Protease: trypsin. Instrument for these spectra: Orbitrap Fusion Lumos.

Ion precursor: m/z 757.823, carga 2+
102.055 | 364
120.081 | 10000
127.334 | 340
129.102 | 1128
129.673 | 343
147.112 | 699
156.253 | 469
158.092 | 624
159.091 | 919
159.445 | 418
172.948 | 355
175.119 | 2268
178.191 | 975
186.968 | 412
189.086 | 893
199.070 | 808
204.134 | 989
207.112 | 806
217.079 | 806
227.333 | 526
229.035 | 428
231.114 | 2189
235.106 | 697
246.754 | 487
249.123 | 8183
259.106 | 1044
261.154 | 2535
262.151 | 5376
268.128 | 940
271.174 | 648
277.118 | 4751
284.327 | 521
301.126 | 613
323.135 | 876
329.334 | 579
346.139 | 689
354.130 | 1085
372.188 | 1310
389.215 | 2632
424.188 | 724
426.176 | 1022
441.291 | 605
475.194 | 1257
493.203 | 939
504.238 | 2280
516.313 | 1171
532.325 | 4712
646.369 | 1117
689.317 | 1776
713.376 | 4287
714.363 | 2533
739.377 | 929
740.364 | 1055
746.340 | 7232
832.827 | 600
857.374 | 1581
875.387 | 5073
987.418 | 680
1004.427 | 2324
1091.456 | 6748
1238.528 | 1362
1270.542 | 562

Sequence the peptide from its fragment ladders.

For the precursor at m/z 757.823 in charge state 2+, the neutral mass is 1513.631 Da.

Here is the y series, read from the C-terminus and starting from water plus a proton (19.018):
y1 147.112: +128.094 = K
y2 204.134: +57.022 = G
y3 261.154: +57.020 = G
y4 389.215: +128.061 = Q
y5 504.238: +115.023 = D
y7 689.317: +185.079 = perhaps A + N, or G + Q (order unknown)
y8 746.340: +57.023 = G
y9 875.387: +129.047 = E
y10 1004.427: +129.040 = E
y11 1091.456: +87.029 = S
y12 1238.528: +147.072 = F
From the last y ion to the whole peptide (MH+): 276.11 = perhaps E + F (order unknown)

From a start of one proton (1.007), the b ions read from the N-terminal end:
b2 277.118: +276.111 = perhaps E + F (order unknown)
b3 424.188: +147.070 = F

That gives [276.111 Da]FSEEG[185.079 Da]DQGGK; these steps do not settle the rest.

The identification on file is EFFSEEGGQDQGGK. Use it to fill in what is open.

EF accounts for the 276.111 gap (calc. 276.111).
GQ accounts for the 185.079 gap (calc. 185.080).
Peptide mass: 1513.632 Da (calculated).

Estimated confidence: 0.99
What each peak is: immonium F 120.081 | a2 249.123 | y8 746.340 | y11 1091.456 | y9 875.387 | b2 277.118 | y4 389.215 | y3 261.154 | y10 1004.427 | y5 504.238 | y7 689.317 | y9-18 857.374 | y12 1238.528 | y4-17 372.188 | y1-18 129.102 | b2-18 259.106 | y2 204.134 | b4-18 493.203 | internal SE-28 189.086 | internal SE-18 199.070 | internal FS-28 207.112 | internal SE 217.079 | b3 424.188 | y1 147.112 | internal FS 235.106 | a1 102.055